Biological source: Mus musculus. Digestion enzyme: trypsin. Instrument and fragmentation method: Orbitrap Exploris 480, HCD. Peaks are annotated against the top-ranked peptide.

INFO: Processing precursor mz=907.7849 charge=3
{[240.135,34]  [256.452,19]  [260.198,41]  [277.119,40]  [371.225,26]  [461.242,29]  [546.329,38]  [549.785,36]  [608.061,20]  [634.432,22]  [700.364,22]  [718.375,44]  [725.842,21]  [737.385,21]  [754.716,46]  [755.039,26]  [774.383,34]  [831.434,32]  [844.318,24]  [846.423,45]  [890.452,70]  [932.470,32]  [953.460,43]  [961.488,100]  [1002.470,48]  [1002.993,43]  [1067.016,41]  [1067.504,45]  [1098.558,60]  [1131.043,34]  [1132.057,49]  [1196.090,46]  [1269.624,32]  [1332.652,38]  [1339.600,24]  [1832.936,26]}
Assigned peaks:
- y2, 260.20
- y5, 546.33
- y8, 890.45
- y9, 961.49
- y10, 1098.56
- y10++, 549.79
- y12, 1332.65
- y14++, 774.38
- y18++, 1002.47
- y19++, 1067.02
- y20++, 1131.04
- b4, 461.24
- b6, 718.38
- b8, 932.47
- y3-NH3, 371.23
- b6-H2O, 700.36
- internal FE, 277.12
Call: ALFEKEVDELSQSFHATQDSAQLK
Match confidence: 90%
Modifications: none
Elemental formula: C119H185N31O42
Theoretical neutral mass: 2720.3293 Da
Share of listed intensity explained: 54%
Cleavages seen: 11 of 23
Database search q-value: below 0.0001
Protein: Protein Niban 1 (Niban1, Q3UW53)
Protein positions: 366-389
Species: Mus musculus
Observed mass: 2720.333 Da
Order not shown by the fragments: A1-E4, V7-D8, E9-L10, S11-Q12, S13-F14, T17-D19, S20-Q22, L23-K24